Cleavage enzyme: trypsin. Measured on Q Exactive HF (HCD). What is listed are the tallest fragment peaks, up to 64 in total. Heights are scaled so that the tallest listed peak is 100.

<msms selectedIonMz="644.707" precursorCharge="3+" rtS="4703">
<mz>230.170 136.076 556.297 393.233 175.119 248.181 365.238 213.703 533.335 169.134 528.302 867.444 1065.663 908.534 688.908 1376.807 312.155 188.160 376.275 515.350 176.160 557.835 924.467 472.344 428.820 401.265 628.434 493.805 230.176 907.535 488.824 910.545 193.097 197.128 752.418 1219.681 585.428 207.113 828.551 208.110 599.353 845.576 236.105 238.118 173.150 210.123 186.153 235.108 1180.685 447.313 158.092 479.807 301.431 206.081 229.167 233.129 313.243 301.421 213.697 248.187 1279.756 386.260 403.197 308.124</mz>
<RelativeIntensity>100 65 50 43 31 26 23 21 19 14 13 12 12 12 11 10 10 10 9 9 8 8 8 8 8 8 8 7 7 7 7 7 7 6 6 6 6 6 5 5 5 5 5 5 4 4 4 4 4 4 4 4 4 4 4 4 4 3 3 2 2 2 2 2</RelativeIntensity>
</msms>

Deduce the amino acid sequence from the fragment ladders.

The precursor ion (m/z 644.707, charge 3+) has a neutral mass of 1931.099 Da.

Series: y; read from: C-terminus; start: water plus a proton (19.018):
y1 175.119: +156.101 = R
y? 845.576: +670.457 = a gap, not read here
y? 1065.663: +220.087 = perhaps G + Y (order unknown)
y? 1180.685: +115.022 = D
y? 1279.756: +99.071 = V
y? 1376.807: +97.051 = P
Last y ion to whole peptide (MH+): 555.30 = tentatively Y + Y, after taking off the terminal +229.16

Reading from the N-terminal end, the b series starts at a proton (1.007):
b1 393.233: +392.226 = Y with the terminal +229.16
b2 556.297: +163.064 = Y
b4 752.418: +196.121 = perhaps P + V (order unknown)
b5 867.444: +115.026 = D
b6 924.467: +57.023 = G

The complement of y 845.576 lies 163.07 from b 924.467: Y

Reading, N- to C-terminus: (tmt)-YYPVDGY<670.457>R (unresolved stretches are given as masses).

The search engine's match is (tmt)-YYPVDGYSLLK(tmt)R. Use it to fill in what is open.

670.457: SLLK(tmt), 670.458 by calculation
The peptide's calculated mass is 1931.092 Da.

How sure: very strong
Peak assignments:
136.076 → imm(Y)
158.092 → y1-NH3
169.134 → internal PV-CO
175.119 → y1
197.128 → internal PV
230.170 → tag ion
308.124 → internal GYS
312.155 → internal PVD
365.238 → a1
393.233 → b1
515.350 → y2-NH3
528.302 → a2
533.335 → y7++
556.297 → b2
628.434 → y3-NH3
688.908 → y10++
752.418 → b4
828.551 → y5-NH3
845.576 → y5
867.444 → b5
924.467 → b6
1065.663 → y7
1180.685 → y8
1279.756 → y9
1376.807 → y10